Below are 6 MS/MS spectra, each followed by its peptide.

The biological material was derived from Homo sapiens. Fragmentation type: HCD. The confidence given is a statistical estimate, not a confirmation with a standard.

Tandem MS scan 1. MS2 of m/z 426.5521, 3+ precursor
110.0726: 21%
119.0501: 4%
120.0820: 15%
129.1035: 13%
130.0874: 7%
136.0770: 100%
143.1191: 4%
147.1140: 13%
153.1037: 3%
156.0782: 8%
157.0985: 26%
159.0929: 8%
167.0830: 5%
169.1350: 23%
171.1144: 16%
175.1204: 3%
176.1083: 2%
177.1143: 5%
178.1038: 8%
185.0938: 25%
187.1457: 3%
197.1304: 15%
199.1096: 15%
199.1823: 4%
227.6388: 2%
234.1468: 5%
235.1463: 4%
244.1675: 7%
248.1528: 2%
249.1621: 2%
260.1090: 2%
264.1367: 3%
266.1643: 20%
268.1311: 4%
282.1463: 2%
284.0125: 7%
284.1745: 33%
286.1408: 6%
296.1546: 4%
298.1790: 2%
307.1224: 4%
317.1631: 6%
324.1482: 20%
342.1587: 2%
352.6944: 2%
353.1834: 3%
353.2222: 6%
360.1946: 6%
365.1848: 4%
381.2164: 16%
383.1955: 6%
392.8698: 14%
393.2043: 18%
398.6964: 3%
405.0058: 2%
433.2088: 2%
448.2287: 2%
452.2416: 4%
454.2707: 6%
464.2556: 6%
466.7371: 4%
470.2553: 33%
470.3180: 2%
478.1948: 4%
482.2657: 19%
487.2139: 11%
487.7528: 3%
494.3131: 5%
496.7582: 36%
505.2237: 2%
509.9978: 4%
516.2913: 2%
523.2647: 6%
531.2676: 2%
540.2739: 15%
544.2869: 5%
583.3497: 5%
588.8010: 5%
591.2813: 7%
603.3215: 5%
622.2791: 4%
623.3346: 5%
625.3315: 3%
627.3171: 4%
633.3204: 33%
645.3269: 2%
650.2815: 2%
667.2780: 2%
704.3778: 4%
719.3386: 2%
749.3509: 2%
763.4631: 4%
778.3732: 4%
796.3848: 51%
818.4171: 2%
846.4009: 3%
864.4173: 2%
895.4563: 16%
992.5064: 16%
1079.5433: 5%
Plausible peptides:
  TPSPVYYWHK (0.99)
Stretches of unproven order: none
Marked peaks: 136.0770 (Y immonium), 796.3848 (y5), 496.7582 (y7^2+), 633.3204 (y4), 470.2553 (y3), 284.1745 (y2), 157.0985 (internal PS-CO), 185.0938 (internal PS), 169.1350 (internal PV-CO), 110.0726 (H immonium), 324.1482 (internal WH), 266.1643 (y2-H2O), 482.2657 (b5), 393.2043 (y9^3+ iso1), 895.4563 (y6), 171.1144 (a2), 381.2164 (internal PSPV), 992.5064 (y7), 540.2739 (y8^2+), 199.1096 (b2), 197.1304 (internal PV), 392.8698 (y9^3+), 147.1140 (y1), 129.1035 (y1-H2O), 487.2139 (internal YWH), 159.0929 (W immonium), 130.0874 (y1-NH3), 464.2556 (b5-H2O), 317.1631 (y4^2+), 286.1408 (b3), 383.1955 (b4), 360.1946 (internal PVY), 454.2707 (a5), 588.8010 (y9^2+), 1079.5433 (y8), 167.0830 (internal PS-H2O), 365.1848 (b4-H2O), 268.1311 (b3-H2O), 452.2416 (y3-H2O), 296.1546 (internal WH-CO), 627.3171 (b6-H2O), 264.1367 (internal PSP-H2O), 846.4009 (internal PVYYWH), 398.6964 (y5^2+), 531.2676 (y8-H2O^2+), 650.2815 (internal YYWH), 448.2287 (y6^2+), 282.1463 (internal PSP), 645.3269 (b6)

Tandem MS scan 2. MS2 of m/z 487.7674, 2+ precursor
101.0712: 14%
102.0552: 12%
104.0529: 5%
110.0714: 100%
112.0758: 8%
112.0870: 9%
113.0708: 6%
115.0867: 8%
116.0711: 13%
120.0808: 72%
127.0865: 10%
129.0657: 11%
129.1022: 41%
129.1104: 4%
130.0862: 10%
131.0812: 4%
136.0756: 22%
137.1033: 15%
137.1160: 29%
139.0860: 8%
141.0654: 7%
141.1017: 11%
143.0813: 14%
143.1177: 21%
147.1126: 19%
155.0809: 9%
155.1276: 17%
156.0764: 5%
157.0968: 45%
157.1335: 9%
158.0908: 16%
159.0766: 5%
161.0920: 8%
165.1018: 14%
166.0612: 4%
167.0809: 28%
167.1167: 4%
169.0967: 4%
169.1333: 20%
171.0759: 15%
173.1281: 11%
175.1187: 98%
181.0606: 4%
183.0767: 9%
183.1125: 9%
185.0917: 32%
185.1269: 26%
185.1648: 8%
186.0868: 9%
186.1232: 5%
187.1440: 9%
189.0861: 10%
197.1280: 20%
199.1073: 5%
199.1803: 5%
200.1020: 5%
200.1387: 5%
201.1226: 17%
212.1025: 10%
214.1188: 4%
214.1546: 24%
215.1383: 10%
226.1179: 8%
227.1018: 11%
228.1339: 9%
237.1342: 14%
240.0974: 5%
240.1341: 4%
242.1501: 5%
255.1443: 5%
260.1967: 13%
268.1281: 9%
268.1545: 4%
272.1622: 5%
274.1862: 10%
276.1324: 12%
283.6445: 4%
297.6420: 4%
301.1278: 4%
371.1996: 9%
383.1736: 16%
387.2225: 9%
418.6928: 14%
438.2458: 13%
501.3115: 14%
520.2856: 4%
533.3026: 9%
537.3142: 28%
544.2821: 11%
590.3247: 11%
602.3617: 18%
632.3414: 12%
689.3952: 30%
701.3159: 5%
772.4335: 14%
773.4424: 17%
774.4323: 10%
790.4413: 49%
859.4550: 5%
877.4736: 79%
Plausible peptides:
  PSTSTLNVR (0.99)
Stretches of unproven order: L6-N7
Marked peaks: 175.1187 (y1), 877.4736 (y8), 790.4413 (y7), 157.0968 (a2), 185.0917 (b2), 689.3952 (y6), 167.0809 (b2-H2O), 602.3617 (y5), 158.0908 (y1-NH3), 501.3115 (y4), 772.4335 (y7-H2O), 274.1862 (y2), 268.1281 (b3-H2O), 112.0870 (R-NH3 immonium), 371.1996 (y3-NH3), 859.4550 (y8-H2O)

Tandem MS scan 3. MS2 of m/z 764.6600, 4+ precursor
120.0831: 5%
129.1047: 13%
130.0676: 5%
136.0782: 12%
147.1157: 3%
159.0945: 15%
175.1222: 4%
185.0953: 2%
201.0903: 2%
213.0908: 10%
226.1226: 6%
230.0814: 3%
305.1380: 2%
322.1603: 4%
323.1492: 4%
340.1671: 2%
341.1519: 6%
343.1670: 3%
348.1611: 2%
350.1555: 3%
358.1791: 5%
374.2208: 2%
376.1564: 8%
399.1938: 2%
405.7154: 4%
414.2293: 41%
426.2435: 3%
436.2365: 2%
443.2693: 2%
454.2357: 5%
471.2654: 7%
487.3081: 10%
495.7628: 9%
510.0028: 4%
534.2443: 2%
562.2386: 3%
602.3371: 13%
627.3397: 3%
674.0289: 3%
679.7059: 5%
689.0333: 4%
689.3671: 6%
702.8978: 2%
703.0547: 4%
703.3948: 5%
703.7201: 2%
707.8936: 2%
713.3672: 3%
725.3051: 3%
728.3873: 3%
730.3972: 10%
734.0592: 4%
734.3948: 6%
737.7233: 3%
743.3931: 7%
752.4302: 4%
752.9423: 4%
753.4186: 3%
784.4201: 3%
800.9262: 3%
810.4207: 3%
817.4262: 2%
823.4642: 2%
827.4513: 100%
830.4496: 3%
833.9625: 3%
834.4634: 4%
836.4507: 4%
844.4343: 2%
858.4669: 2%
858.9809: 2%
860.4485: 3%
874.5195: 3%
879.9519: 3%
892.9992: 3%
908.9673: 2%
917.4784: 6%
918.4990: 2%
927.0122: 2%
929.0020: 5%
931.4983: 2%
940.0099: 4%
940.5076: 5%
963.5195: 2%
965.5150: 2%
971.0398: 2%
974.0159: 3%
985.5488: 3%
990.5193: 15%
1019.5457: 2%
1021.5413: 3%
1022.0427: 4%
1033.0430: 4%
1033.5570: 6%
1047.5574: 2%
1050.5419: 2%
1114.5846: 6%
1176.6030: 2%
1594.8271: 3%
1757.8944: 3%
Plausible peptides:
  [Acetyl]-AILLYLTRKYKVPDYWYPQDLQAR (0.90)
Stretches of unproven order: A1-Y15, Q22-A23
Marked peaks: 827.4513 (y7), 414.2293 (y7^2+), 990.5193 (y8), 159.0945 (W immonium), 602.3371 (y5), 136.0782 (Y immonium), 730.3972 (y6), 487.3081 (y4), 213.0908 (internal PD), 495.7628 (y8^2+), 376.1564 (internal PDY), 341.1519 (internal PQD), 226.1226 (internal PQ), 454.2357 (internal PQDL), 405.7154 (y7-NH3^2+), 322.1603 (internal YW-CO), 175.1222 (y1), 350.1555 (internal YW), 810.4207 (y7-NH3), 562.2386 (internal PDYW), 713.3672 (y6-NH3), 725.3051 (internal PDYWY), 1176.6030 (y9), 374.2208 (y3), 185.0953 (internal PD-CO)

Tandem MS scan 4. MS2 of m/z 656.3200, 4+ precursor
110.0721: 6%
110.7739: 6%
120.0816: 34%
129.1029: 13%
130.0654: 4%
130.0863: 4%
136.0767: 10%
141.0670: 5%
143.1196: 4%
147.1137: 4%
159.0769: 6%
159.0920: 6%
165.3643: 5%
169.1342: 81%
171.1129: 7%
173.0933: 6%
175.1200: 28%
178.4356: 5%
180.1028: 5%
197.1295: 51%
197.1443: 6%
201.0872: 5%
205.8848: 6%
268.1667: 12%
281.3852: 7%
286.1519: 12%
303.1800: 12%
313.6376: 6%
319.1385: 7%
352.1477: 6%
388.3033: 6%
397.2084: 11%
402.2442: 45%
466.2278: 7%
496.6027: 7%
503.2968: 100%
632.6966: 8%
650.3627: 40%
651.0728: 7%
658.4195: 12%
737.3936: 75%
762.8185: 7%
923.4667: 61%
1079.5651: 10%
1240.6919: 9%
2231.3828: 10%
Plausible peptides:
  [Acetyl]-RAEVDTVC[Carbamidomethyl]RHNYGVGESFTVQR (0.90)
Stretches of unproven order: R1-Y12, G13-V14, G15-E16
Marked peaks: 503.2968 (y4), 737.3936 (y6), 923.4667 (y8), 402.2442 (y3), 650.3627 (y5), 120.0816 (F immonium), 175.1200 (y1), 303.1800 (y2), 286.1519 (y2-NH3), 1079.5651 (y10), 136.0767 (Y immonium), 173.0933 (internal AE-CO), 110.0721 (H immonium), 201.0872 (internal AE)

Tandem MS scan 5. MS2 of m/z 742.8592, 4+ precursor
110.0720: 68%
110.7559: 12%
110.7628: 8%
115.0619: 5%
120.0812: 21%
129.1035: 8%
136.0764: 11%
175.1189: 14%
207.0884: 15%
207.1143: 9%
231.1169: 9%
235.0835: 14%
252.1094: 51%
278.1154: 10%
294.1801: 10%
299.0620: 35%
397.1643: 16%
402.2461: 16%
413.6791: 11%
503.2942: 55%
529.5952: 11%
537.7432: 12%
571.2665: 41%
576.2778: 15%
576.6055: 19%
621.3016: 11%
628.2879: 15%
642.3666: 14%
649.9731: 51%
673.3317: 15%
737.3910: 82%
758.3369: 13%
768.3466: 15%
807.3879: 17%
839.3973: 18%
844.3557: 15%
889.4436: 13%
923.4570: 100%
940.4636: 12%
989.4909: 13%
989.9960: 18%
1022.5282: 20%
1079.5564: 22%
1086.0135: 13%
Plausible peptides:
  [Acetyl]-QKRGRVDNYC[Carbamidomethyl]RHNYGVGESFTVQR (0.90)
Stretches of unproven order: Q1-N13, G17-E18, S19-F20, V22-Q23
Marked peaks: 923.4570 (y8), 737.3910 (y6), 110.0720 (H immonium), 503.2942 (y4), 252.1094 (internal HN), 1079.5564 (y10), 120.0812 (F immonium), 1022.5282 (y9), 402.2461 (y3), 576.2778 (b13^3+), 175.1189 (y1), 136.0764 (Y immonium), 278.1154 (internal NY)

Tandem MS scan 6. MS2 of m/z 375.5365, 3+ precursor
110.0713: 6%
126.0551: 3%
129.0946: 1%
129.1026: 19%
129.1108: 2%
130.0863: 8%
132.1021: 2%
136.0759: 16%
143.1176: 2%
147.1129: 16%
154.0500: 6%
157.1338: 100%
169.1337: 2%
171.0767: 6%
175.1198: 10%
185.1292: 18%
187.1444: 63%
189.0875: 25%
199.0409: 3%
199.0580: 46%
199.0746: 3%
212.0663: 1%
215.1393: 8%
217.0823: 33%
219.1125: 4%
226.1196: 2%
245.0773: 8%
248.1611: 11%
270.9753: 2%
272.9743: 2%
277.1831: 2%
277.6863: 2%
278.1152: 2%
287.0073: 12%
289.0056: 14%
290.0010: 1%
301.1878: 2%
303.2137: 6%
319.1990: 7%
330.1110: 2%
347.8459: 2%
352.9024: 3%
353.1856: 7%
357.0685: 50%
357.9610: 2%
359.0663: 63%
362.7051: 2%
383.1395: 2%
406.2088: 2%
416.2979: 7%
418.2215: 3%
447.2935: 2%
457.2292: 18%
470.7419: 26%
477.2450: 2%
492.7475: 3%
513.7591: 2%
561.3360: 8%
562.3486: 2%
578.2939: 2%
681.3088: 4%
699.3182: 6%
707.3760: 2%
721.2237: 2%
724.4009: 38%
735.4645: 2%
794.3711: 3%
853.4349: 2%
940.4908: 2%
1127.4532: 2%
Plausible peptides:
  AISEYNKATK (0.99)
Stretches of unproven order: A1-I2
Marked peaks: 157.1338 (a2), 724.4009 (y6), 470.7419 (y8^2+), 129.1026 (y1-H2O), 185.1292 (b2), 136.0759 (Y immonium), 147.1129 (y1), 248.1611 (y2), 561.3360 (y5), 130.0863 (y1-NH3), 319.1990 (y3), 418.2215 (y7-H2O^2+), 362.7051 (y6^2+), 477.2450 (internal YNKA), 707.3760 (y6-NH3), 447.2935 (y4), 853.4349 (y7), 406.2088 (internal YNK), 301.1878 (y3-H2O)